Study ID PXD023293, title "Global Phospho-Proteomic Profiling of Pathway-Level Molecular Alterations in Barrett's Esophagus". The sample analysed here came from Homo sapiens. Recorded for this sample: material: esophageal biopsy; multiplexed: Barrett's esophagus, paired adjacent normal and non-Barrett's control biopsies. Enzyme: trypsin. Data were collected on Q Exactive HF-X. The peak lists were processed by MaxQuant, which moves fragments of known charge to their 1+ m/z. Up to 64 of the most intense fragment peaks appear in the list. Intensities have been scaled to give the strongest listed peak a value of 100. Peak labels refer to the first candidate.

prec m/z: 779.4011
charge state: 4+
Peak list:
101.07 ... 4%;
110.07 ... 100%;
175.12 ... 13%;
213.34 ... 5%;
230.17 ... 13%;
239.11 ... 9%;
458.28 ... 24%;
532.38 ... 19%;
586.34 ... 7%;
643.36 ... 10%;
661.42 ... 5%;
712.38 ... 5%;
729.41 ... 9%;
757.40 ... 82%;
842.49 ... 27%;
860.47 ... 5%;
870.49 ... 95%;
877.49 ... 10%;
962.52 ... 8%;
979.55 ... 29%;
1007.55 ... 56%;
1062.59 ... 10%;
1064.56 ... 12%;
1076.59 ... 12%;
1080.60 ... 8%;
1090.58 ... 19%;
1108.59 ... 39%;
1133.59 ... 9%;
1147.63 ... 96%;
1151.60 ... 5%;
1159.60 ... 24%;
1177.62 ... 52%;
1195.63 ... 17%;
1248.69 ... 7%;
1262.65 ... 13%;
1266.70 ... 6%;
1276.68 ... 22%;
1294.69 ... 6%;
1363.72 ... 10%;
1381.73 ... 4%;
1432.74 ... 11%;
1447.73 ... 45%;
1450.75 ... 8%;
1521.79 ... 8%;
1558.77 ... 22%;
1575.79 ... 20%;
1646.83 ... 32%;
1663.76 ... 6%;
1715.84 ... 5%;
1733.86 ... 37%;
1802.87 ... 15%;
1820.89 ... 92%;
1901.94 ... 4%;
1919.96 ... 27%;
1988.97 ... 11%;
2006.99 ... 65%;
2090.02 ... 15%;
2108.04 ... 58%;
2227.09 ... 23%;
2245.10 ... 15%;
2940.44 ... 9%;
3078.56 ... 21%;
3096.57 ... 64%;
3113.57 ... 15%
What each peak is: 110.07 -> imm(H); 1147.63 -> y8; 870.49 -> b6; 1820.89 -> y15; 757.40 -> b5; 2006.99 -> y17; 2108.04 -> y18; 1007.55 -> b7; 1177.62 -> b9-H2O; 1447.73 -> y11; 1108.59 -> b8; 1733.86 -> y14; 1646.83 -> y13; 979.55 -> a7; 842.49 -> a6; 1919.96 -> y16; 458.28 -> b2; 2227.09 -> y19-H2O; 1558.77 -> y12-NH3; 1276.68 -> b10-H2O; 1575.79 -> y12; 532.38 -> y2; 1090.58 -> b8-H2O; 1195.63 -> b9; 2245.10 -> y19; 2090.02 -> y18-H2O; 1802.87 -> y15-H2O; 1262.65 -> y9; 175.12 -> y1; 230.17 -> intact tag; 1076.59 -> y7; 1988.97 -> y17-H2O; 1363.72 -> b11-H2O; 643.36 -> b4; 877.49 -> y5; 239.11 -> int. HT; 729.41 -> a5; 1521.79 -> b13-H2O; 1080.60 -> a8; 1450.75 -> b12-H2O; 586.34 -> b3; 1294.69 -> b10; 1266.70 -> a10; 1715.84 -> y14-H2O; 661.42 -> y3; 860.47 -> y5-NH3; 1901.94 -> y16-H2O; 1381.73 -> b11; 101.07 -> imm(Q)
ID: (+229.16)-LDQGNLHTSVSSAQGQDAAQSEEK(+229.16)R, 0.99
Mods: a TMT 6/10/11-plex tag on the N-terminus and a TMT 6/10/11-plex tag on K24 | Explained intensity: 86% | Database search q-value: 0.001 | Species: Homo sapiens